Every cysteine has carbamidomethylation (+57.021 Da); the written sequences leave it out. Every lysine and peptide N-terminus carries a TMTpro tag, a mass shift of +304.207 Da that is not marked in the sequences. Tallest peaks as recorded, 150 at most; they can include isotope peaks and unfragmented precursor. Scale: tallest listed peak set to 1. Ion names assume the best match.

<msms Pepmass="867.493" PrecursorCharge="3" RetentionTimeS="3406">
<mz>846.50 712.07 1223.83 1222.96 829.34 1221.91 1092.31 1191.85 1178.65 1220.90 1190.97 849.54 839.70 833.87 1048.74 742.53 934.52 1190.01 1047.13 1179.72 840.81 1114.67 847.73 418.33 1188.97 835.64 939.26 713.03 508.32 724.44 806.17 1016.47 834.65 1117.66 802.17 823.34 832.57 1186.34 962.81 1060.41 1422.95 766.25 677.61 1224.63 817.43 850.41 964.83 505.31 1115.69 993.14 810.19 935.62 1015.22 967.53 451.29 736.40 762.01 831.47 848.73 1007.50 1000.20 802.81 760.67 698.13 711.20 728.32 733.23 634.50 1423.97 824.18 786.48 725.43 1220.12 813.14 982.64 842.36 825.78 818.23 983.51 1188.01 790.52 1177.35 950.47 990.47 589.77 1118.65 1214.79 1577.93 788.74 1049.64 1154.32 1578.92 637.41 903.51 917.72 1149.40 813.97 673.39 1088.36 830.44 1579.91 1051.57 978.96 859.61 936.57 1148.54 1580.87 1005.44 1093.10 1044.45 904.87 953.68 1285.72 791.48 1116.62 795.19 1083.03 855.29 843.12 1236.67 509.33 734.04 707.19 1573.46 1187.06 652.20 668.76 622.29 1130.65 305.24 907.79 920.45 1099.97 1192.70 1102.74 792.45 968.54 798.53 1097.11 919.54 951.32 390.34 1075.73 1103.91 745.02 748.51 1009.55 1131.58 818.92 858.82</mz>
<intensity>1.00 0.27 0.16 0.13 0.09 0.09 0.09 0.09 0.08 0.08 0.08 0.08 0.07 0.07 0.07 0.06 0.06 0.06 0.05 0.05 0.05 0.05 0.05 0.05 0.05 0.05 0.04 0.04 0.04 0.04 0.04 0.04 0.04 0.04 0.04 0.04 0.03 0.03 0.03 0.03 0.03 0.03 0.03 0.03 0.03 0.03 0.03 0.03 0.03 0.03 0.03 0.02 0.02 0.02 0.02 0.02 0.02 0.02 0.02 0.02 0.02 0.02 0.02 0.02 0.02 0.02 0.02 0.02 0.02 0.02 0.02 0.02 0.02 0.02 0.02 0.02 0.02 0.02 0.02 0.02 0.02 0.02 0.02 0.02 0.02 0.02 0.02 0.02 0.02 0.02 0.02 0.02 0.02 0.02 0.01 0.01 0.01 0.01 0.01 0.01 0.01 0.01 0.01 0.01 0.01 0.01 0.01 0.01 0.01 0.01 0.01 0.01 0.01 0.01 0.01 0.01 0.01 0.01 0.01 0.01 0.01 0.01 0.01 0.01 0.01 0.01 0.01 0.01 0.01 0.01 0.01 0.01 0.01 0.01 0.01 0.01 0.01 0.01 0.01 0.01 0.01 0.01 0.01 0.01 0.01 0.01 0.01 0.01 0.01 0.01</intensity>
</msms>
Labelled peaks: b1 (418.33), y1 (451.29), b2 (505.31), y2 (508.32), y2 isotope (509.33), b8(2+) (712.07), y4 (724.44), y4 isotope (725.43), b9(2+) (760.67), y9(2+) (806.17), y6 (934.52), y6 isotope (935.62), b12(2+) (939.26), y13(2+) (1000.20), b14(2+) (1047.13), y14(2+) (1048.74), y15(2+) (1092.31), y8 (1178.65), y8 isotope (1179.72), b8 (1422.95), b8 isotope (1423.97)
Best candidate: LSPAGEMKPM[Oxidation]PLSEGK [99%]
Chemical formula: C96[13C]21H197N21[15N]6O33S2
Calculated mass: 2599.4535 Da
Share of listed intensity explained: 20%
Backbone bonds with an ion: 10 of 15
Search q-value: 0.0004
Source protein: Bcl-2-like protein 13 (BCL2L13, Q9BXK5)
Position in protein: 443-458
Taxon: Homo sapiens
Observed mass: 2599.457 Da

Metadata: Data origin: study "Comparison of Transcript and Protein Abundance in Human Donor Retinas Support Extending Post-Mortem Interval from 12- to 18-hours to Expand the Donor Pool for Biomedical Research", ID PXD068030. Sample source (organism): Homo sapiens. Enzymatic digestion was performed using trypsin. Acquisition: CID on Orbitrap Eclipse. MS2 resolution: low (0.5 m/z tolerance).